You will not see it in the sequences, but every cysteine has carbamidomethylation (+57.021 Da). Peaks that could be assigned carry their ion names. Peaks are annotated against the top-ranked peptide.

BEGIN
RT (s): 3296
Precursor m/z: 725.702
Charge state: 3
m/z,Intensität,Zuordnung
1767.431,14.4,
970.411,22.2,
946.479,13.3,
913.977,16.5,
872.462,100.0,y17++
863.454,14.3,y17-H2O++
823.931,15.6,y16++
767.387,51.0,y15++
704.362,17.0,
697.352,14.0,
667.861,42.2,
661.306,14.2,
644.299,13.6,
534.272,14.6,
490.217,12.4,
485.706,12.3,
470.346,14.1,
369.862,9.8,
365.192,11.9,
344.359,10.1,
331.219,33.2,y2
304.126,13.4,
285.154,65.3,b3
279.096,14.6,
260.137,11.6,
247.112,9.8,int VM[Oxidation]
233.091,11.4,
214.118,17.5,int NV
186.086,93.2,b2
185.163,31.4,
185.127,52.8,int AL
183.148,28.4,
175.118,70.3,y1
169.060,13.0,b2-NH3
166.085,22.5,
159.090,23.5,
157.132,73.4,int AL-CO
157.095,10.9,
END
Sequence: ANVM[Oxidation]PLGSGALAGSNYPIDRR
Assignment confidence: 0.90
Calculated mass: 2174.0902 Da; Cleavages seen: 7 of 20; Protein: Argininosuccinate lyase (argH, A0A0K2G7A4); Taxon: Nitrospira moscoviensis; Precursor neutral mass: 2174.084 Da; Residues the ladder does not order: A1-N2, G7-D19

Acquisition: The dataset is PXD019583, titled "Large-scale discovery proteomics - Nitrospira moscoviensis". Sampled organism(s): Nitrospira moscoviensis. Experimental condition: run type: fraction series; strain: M-1; genome: NZ_CP011801.1; material: cells; medium: NOB mineral salts medium with nitrite; setting: membrane bioreactor, steady state; extract: soluble protein fraction, high pH reversed-phase fractionated; fraction: high pH fraction 6. Proteins were subjected to digestion with trypsin. The spectra were recorded on Q Exactive.